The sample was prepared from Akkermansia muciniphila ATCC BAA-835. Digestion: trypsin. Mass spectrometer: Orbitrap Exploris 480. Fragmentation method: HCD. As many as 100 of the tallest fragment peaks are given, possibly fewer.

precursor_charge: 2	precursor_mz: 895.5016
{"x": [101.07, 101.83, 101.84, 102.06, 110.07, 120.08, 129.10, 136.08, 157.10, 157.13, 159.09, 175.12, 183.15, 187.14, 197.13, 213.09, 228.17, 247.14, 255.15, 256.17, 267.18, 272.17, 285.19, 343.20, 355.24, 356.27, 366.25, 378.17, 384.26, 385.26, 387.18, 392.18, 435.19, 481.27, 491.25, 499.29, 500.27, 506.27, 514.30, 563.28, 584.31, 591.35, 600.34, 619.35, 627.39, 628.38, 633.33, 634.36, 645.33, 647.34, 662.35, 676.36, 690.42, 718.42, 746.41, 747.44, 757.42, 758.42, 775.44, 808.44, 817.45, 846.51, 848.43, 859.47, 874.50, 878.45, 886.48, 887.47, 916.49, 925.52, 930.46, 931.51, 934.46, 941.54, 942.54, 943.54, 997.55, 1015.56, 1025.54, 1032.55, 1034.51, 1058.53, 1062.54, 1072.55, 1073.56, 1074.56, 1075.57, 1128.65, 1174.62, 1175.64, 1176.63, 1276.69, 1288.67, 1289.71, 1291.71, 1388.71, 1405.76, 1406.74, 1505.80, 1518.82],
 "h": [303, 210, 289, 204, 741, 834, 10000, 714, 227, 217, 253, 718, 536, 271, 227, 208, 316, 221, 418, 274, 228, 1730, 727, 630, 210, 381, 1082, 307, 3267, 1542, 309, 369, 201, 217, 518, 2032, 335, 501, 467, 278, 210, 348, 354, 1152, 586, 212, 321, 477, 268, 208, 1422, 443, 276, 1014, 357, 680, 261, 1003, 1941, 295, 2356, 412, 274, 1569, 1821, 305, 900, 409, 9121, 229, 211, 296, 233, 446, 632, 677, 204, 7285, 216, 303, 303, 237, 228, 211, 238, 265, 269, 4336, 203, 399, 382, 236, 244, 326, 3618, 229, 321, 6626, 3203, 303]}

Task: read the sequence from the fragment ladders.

Converting the precursor at m/z 895.5016 (2+) to neutral mass gives 1788.989 Da.

y series, C-terminal residue first, counted from water plus a proton (19.018):
y1 175.12: +156.10 = R
y2 272.17: +97.05 = P
y3 385.26: +113.09 = L/I
y4 514.30: +129.04 = E
y5 627.39: +113.09 = L/I
y6 758.42: +131.03 = M
y7 859.47: +101.05 = T
y8 916.49: +57.02 = G
y9 1015.56: +99.07 = V
y10 1128.65: +113.09 = L/I
y11 1291.71: +163.06 = Y
y12 1406.74: +115.03 = D
y13 1505.80: +99.06 = V
From the final y ion to the whole peptide (MH+): 284.20 = a gap (could be K + R, in either order)

b-ion ladder, read starting at the N-terminus, from a single proton (1.007):
b? 157.10: +156.09 = a gap (could be R, or G + V, in either order)
b? 285.19: +128.09 = K
b? 384.26: +99.07 = V
b? 499.29: +115.03 = D
b? 662.35: +163.06 = Y
b? 775.44: +113.09 = L/I
b? 874.50: +99.06 = V
b? 1276.69: +402.19 = an unresolved gap
b? 1518.82: +242.13 = a gap (could be E + L/I, or K + N, in either order)
Spacing between the final b ion and MH+ minus water: 253.17 = a gap (could be P + R, in either order)

Reading, N- to C-terminus: {156.09}KVDYLVGTMLELPR (unresolved stretches are given as masses). I and L are not distinguished.

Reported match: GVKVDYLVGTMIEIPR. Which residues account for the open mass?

156.09 = GV (calculated 156.090)
Peptide mass: 1788.981 Da (calculated).

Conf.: 0.99
Explained peaks: {"102.06": "E immonium", "129.10": "a2", "136.08": "Y immonium", "157.10": "b2", "175.12": "y1", "228.17": "VK internal", "255.15": "y2-NH3", "267.18": "b3-H2O", "272.17": "y2", "285.19": "b3", "343.20": "KVD internal", "356.27": "a4", "366.25": "b4-H2O", "378.17": "VDY internal", "384.26": "b4", "385.26": "y3", "392.18": "DYL internal", "481.27": "b5-H2O", "491.25": "VDYL internal", "499.29": "b5", "514.30": "y4", "627.39": "y5", "634.36": "a6", "645.33": "b6-NH3", "662.35": "b6", "747.44": "a7", "757.42": "b7-H2O", "758.42": "y6", "775.44": "b7", "808.44": "b15++", "817.45": "y14++", "846.51": "a8", "859.47": "y7", "874.50": "b8", "886.48": "p-H2O++", "916.49": "y8", "997.55": "y9-H2O", "1015.56": "y9", "1128.65": "y10", "1276.69": "b12", "1291.71": "y11", "1388.71": "b13-NH3", "1406.74": "y12", "1505.80": "y13", "1518.82": "b14"}